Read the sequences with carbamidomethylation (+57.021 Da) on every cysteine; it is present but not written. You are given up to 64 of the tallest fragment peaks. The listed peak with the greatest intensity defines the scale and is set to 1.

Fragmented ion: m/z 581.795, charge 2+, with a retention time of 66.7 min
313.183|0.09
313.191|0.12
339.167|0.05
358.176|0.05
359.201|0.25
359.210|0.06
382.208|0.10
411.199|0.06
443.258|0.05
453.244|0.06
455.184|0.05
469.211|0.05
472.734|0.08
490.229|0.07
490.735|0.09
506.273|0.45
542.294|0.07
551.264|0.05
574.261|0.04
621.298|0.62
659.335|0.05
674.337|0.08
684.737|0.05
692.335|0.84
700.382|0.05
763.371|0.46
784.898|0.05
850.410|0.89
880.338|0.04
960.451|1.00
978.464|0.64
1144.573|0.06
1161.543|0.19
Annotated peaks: y3 +PSR = 359.201, y4 +F = 506.273, y5 +D = 621.298, y6 +A = 692.335, y7 +A = 763.371, y8 +S = 850.410, y9 +Q = 978.464, b3 +AIQ = 313.183, b6 +SAA = 542.294, y6-H2O = 674.337, y9-H2O = 960.451, b4-H2O = 382.208, b5-H2O = 453.244
Interpretation: AIQSAADFPSR (0.99)
Theoretical neutral mass: 1161.5778 Da
Backbone bonds with an ion: 7 of 10
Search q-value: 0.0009
Measured neutral mass: 1161.575 Da

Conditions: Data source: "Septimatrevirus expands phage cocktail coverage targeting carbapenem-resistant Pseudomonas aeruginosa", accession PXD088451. Digestion enzyme: trypsin. Spectrometer: timsTOF HT.